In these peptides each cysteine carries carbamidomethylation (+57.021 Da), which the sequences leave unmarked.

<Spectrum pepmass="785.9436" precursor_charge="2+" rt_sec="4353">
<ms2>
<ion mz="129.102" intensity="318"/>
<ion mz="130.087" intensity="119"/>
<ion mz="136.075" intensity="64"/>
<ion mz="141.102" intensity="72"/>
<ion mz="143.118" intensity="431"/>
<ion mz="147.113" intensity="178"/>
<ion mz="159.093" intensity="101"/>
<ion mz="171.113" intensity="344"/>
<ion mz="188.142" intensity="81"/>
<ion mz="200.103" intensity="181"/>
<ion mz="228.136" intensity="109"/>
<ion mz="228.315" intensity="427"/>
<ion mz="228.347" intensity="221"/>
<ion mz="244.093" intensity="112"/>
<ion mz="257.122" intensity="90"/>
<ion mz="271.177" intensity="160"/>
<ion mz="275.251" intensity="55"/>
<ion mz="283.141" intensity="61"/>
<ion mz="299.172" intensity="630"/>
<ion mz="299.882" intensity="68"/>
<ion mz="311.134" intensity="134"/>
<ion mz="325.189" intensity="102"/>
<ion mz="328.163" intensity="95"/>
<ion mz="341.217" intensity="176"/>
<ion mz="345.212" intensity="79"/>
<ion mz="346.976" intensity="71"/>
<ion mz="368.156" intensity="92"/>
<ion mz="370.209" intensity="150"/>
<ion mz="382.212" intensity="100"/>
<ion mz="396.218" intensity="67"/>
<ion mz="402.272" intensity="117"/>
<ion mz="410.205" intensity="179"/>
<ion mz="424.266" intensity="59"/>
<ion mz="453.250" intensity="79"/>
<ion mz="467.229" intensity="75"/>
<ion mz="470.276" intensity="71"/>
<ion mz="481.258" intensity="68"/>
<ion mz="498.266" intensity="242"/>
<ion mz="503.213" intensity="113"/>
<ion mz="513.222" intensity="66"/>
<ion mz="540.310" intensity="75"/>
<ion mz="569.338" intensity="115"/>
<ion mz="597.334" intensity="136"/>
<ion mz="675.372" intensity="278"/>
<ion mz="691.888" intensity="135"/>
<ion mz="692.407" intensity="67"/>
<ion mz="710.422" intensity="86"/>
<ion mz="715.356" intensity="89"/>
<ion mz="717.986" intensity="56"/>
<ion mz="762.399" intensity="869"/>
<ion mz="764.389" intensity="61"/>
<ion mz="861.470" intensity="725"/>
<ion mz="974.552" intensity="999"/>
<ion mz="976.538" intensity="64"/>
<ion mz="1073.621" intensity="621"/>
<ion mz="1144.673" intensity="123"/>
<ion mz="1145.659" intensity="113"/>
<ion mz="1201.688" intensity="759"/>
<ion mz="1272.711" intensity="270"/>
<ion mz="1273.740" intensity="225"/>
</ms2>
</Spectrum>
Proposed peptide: GIQAGAVLVSGSEAAIK
Assignment confidence: 0.99
Modifications: none; Monoisotopic mass: 1569.8726 Da; Bonds covered: 11 of 16; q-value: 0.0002; Source protein: Large ribosomal subunit protein uL2 (rplB, A0AAX2J225); Residues the ladder does not order: G1-I2, G11-E13, A14-I16
Labelled peaks: 147.11 = y1 +K, 402.27 = y4 +AAI, 675.37 = y7 +GSE, 762.40 = y8 +S, 861.47 = y9 +V, 974.55 = y10 +L, 1073.62 = y11 +V, 1144.67 = y12 +A, 1201.69 = y13 +G, 1272.71 = y14 +A, 171.11 = b2 +GI, 299.17 = b3 +Q, 370.21 = b4 +A, 498.27 = b6 +GA, 597.33 = b7 +V, 710.42 = b8 +L, 129.10 = y1-H2O, 130.09 = y1-NH3, 691.89 = y15-H2O^2, 410.21 = b5-NH3, 692.41 = b8-H2O, 143.12 = a2, 271.18 = a3, 470.28 = a6, 569.34 = a7, 200.10 = QA internal, 228.14 = GAV internal, 328.16 = QAGA internal, 341.22 = GAVL internal

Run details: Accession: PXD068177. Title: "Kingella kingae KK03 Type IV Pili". Sample from Kingella kingae PYKK081. Pili sheared from plate-grown bacteria, ultracentrifuged and ammonium sulfate precipitated; PreOmics iST in-solution LysC/trypsin digestion; nano UPLC on Orbitrap Exploris 480, data-dependent acquisition; MaxQuant search. Proteins were subjected to digestion with trypsin. Data acquired on Orbitrap Exploris 480.